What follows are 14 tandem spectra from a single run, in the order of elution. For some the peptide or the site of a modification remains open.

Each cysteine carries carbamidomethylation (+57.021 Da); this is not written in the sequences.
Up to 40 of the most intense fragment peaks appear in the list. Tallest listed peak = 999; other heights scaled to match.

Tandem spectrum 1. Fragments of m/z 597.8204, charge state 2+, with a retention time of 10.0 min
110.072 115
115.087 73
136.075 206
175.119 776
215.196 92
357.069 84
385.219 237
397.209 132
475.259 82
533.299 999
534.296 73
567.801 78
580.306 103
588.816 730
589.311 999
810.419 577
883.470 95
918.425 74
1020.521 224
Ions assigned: immonium H at 110.072, y1 at 175.119, b3 at 385.219, y9^2+ at 533.299, precursor-18^2+ at 588.816, precursor-17^2+ at 589.311, y7 at 810.419, b8 at 883.470, b9 at 1020.521
ID: EVRPSSINHR [0.90]

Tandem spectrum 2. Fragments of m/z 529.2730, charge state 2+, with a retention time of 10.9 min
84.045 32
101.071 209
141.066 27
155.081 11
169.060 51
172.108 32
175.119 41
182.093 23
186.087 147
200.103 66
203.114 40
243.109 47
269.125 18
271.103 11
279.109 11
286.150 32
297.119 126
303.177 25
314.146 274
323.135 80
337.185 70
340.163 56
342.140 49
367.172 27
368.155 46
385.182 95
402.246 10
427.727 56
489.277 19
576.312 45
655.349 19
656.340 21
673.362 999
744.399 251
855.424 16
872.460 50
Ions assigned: immonium Q-17 at 84.045, immonium Q at 101.071, b2-17 at 169.060, QA-28 internal at 172.108, y1 at 175.119, b2 at 186.087, QA internal at 200.103, NQ internal at 243.109, a3 at 286.150, b3-17 at 297.119, y2 at 303.177, b3 at 314.146, y6^2+ at 337.185, b4-18 at 367.172, b4-17 at 368.155, b4 at 385.182, y3 at 402.246, y8-18^2+ at 427.727, y4 at 489.277, y5 at 576.312, y6-18 at 655.349, y6-17 at 656.340, y6 at 673.362, y7 at 744.399, y8-17 at 855.424, y8 at 872.460
ID: ANQAPSSVQR [0.99]

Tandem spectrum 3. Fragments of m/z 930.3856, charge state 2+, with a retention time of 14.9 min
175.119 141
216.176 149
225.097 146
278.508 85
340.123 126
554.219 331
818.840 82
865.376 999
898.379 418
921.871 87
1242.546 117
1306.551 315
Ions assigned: y1 at 175.119, b2 at 225.097, b3 at 340.123, b5 at 554.219, precursor-64^2+ at 898.379, precursor-17^2+ at 921.871, y11-64 at 1242.546, y11 at 1306.551
ID: SHDVDGPQHEYM(ox)TGDR [0.90]

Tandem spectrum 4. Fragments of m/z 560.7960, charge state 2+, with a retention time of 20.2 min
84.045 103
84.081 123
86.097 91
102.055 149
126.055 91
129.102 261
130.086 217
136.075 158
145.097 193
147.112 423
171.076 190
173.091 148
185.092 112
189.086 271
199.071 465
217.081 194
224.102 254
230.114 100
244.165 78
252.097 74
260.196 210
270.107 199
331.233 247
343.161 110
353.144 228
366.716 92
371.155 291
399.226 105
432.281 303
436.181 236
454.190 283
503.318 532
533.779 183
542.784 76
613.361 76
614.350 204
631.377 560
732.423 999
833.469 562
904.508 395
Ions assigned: immonium E-18 at 84.045, immonium K-17 at 84.081, immonium L/I at 86.097, a1 at 102.055, y1-18 at 129.102, y1-17 at 130.086, AT-28 internal at 145.097, y1 at 147.112, AT internal at 173.091, a2 at 189.086, b2-18 at 199.071, b2 at 217.081, TQ internal at 230.114, y2 at 260.196, b3-18 at 270.107, y3 at 331.233, y7^2+ at 366.716, b4-18 at 371.155, y4 at 432.281, y5 at 503.318, y6-18 at 613.361, y6-17 at 614.350, y6 at 631.377, y7 at 732.423, y8 at 833.469, y9 at 904.508
ID: ESATTQATALK [0.99]

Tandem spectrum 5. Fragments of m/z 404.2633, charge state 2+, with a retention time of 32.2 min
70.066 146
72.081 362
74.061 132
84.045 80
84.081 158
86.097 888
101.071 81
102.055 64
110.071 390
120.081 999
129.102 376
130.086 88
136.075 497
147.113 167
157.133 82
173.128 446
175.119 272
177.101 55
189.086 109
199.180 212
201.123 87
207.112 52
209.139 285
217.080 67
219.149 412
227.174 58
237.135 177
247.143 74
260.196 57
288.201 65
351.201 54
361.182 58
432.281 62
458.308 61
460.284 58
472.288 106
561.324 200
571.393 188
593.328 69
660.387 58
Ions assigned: immonium V at 72.081, immonium L/I at 86.097, immonium H at 110.071, y1 at 175.119, a2 at 209.139, b2 at 237.135, y2 at 288.201, y4 at 458.308, y5 at 571.393
ID: HVIGILR [0.60] / HVIIGIR [0.25] / HVVLALR [0.10]

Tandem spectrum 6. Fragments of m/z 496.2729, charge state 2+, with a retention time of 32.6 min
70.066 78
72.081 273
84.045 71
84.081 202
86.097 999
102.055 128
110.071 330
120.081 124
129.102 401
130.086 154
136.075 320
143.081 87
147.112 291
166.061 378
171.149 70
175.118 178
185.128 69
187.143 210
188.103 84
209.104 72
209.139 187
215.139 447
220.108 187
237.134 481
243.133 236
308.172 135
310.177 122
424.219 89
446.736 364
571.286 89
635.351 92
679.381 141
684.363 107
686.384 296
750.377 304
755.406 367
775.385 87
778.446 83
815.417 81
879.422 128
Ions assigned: immonium V at 72.081, immonium K-17 at 84.081, immonium L/I at 86.097, immonium H at 110.071, immonium F at 120.081, y1-18 at 129.102, y1-17 at 130.086, immonium Y at 136.075, y1 at 147.112, AI internal at 185.128, HA internal at 209.104, a2 at 209.139, b2 at 237.134, b3 at 308.172, y2 at 310.177, y3 at 424.219, y7^2+ at 446.736, y4 at 571.286, y5 at 684.363, y6 at 755.406
ID: VHAIFNYK [0.99]

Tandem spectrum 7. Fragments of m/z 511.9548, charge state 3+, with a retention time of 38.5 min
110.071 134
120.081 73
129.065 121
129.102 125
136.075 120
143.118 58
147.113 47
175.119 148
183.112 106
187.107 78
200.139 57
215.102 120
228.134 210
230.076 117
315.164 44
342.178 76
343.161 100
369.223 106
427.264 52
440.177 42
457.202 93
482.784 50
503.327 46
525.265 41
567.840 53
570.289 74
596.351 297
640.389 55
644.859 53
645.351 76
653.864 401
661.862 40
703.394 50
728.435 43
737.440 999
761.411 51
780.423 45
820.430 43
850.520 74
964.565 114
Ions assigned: immonium H at 110.071, b2 at 129.065, y1 at 175.119, VD-28 internal at 187.107, a3 at 200.139, VD internal at 215.102, b3 at 228.134, DGG internal at 230.076, a4 at 315.164, GGLN internal at 342.178, b4 at 343.161, y6^2+ at 369.223, b6 at 457.202, y8^2+ at 482.784, y4 at 503.327, y10^2+ at 567.840, b7 at 570.289, y11^2+ at 596.351, y5 at 640.389, y12-18^2+ at 644.859, y12-17^2+ at 645.351, y12^2+ at 653.864, y13^2+ at 703.394, y6 at 737.440, y7 at 850.520, y8 at 964.565
ID: GAVDGGLNIPHSLKR [0.99]

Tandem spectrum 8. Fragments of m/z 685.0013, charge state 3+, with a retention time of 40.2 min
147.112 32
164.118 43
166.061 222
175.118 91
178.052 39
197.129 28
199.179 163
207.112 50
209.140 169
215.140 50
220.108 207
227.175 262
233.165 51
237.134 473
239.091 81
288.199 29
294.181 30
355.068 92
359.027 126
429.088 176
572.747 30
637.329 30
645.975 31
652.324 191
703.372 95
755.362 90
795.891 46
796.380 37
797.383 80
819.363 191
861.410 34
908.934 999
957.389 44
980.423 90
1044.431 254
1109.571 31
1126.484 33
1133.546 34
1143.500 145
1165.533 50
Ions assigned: y1 at 175.118, PV internal at 197.129, a2 at 209.140, b2 at 237.134, y2 at 288.199, y11^2+ at 637.329, y5 at 652.324, y14^2+ at 795.891, y16^2+ at 908.934
ID: VHPETSEPVRGPDGFCIR [0.90]

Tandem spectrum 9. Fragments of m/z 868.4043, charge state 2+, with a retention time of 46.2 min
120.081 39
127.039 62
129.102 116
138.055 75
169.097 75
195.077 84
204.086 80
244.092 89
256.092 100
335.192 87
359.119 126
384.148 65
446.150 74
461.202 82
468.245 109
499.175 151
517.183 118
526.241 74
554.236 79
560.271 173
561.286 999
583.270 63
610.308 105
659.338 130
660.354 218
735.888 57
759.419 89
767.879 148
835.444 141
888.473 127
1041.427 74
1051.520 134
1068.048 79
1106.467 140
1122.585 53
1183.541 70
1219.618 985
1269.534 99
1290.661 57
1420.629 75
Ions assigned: y1-18 at 129.102, AP internal at 169.097, b3 at 244.092, y3 at 335.192, b4 at 359.119, b5 at 446.150, PAYE internal at 461.202, b6-18 at 499.175, b6 at 517.183, PAYEV internal at 560.271, y5 at 561.286, y11^2+ at 610.308, PAYEVV internal at 659.338, y6 at 660.354, y7 at 759.419, y8 at 888.473, y9 at 1051.520, y11 at 1219.618, y12 at 1290.661
ID: AGDDSAPAYEVVPESTK [0.99]

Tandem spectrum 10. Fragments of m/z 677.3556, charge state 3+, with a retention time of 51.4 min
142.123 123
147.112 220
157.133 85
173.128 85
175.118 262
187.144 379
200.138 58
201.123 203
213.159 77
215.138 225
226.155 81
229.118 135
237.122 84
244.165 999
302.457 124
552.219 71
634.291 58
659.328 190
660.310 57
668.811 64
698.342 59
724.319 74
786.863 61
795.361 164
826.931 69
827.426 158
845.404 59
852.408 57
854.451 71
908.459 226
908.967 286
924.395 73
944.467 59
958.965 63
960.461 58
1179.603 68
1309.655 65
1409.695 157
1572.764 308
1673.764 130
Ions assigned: y1 at 147.112, a2 at 187.144, VL internal at 213.159, b2 at 215.138, y2-18 at 226.155, y2 at 244.165, y6 at 698.342, y14^2+ at 826.931, b14-18^2+ at 827.426, y7 at 854.451, y15^2+ at 908.459, y15^2+ iso1 at 908.967
ID: ITYTEDVLLQRPNQDPK [0.90]

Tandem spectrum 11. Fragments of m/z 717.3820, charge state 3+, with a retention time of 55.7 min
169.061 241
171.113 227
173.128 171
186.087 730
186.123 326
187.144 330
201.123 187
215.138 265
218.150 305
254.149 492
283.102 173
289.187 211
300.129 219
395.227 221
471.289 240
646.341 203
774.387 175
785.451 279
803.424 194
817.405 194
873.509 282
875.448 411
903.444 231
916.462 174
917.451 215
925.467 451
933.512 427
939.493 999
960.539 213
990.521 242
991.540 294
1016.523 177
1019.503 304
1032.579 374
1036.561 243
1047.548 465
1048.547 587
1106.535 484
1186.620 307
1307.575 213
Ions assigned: y2-17 at 201.123, y2 at 218.150, b15^2+ at 817.405, y9 at 873.509, y17^2+ at 939.493, y10 at 1036.561
ID: SGKPDELLHHYGIDAVSIAK [0.90]

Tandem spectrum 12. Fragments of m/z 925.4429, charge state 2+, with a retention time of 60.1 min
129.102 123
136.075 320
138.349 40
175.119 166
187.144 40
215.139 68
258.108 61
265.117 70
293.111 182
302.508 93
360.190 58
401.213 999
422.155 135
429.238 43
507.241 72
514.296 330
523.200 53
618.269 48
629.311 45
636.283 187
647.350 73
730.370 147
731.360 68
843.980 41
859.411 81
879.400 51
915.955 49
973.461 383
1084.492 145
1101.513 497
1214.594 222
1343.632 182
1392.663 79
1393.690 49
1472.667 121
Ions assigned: immonium Y at 136.075, y1 at 175.119, a2 at 187.144, b2 at 215.139, TY internal at 265.117, YE internal at 293.111, b3-18 at 360.190, y3 at 401.213, YEE internal at 422.155, b4 at 507.241, y4 at 514.296, TYEE internal at 523.200, b5-18 at 618.269, b5 at 636.283, y6 at 730.370, b6-18 at 731.360, y7 at 859.411, y8 at 973.461, y9-17 at 1084.492, y9 at 1101.513, y10 at 1214.594, y11 at 1343.632, y12 at 1472.667
ID: LTYEEIQNETDIPER [0.99]

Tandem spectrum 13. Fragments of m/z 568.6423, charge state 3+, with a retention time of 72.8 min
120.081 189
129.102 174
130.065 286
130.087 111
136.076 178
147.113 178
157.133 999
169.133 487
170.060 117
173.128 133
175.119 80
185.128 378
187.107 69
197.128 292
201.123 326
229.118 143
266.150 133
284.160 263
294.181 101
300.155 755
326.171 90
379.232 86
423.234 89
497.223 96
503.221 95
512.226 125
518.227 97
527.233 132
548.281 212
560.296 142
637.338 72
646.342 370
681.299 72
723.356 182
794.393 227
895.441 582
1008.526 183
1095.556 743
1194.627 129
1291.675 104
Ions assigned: immonium F at 120.081, immonium Y at 136.076, a2 at 157.133, PV-28 internal at 169.133, SI-28 internal at 173.128, y1 at 175.119, b2 at 185.128, VS internal at 187.107, PV internal at 197.128, SI internal at 201.123, ID internal at 229.118, PVS-18 internal at 266.150, PVS internal at 284.160, b3 at 300.155, DLP internal at 326.171, y3 at 423.234, y9^2+ at 548.281, y4 at 560.296, y11-18^2+ at 637.338, y11^2+ at 646.342, y5 at 723.356, y6 at 794.393, y7 at 895.441, y8 at 1008.526, y9 at 1095.556, y10 at 1194.627, y11 at 1291.675
ID: AIDLPVSITAYHTFR [0.99]

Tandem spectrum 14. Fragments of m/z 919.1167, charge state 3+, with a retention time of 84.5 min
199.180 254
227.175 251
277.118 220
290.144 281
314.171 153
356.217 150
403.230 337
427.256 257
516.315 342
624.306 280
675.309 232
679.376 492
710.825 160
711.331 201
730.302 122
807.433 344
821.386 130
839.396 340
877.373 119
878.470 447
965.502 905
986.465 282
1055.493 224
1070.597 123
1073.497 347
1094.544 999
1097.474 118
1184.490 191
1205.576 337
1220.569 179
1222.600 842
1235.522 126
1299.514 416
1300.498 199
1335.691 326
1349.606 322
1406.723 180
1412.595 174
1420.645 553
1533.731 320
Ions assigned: FE internal at 277.118, y2 at 290.144, EAL internal at 314.171, y3 at 403.230, y4 at 516.315, b6 at 624.306, b12^2+ at 675.309, y5 at 679.376, b13^2+ at 710.825, b13^2+ iso1 at 711.331, y6 at 807.433, b8-18 at 821.386, b8 at 839.396, y7 at 878.470, y8 at 965.502, b9 at 986.465, b10-18 at 1055.493, b10 at 1073.497, y9 at 1094.544, y10-17 at 1205.576, b11 at 1220.569, y10 at 1222.600, y11 at 1335.691, b12 at 1349.606, y12 at 1406.723, b13 at 1420.645, b14 at 1533.731
ID: HTGTVQSQFSFEALQESAQYLLDR [0.99]
Probable second peptide in the scan: ILEAIDSGYFYDTM(ox)GK (2+, m/z 919.93): b2 at 227.175, b3 at 356.217, b4 at 427.256, y6 at 730.302, y7 at 877.373, y10 at 1184.490, y11 at 1299.514, y12 at 1412.595

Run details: The sample under study is from Nasonia vitripennis. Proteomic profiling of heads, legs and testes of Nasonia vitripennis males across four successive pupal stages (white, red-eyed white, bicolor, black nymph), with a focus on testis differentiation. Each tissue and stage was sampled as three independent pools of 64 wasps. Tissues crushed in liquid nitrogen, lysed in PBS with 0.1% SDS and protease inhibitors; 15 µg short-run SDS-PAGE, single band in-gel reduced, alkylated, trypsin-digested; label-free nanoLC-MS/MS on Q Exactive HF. Proteolysis was carried out with trypsin. Analysis was carried out on Q Exactive HF.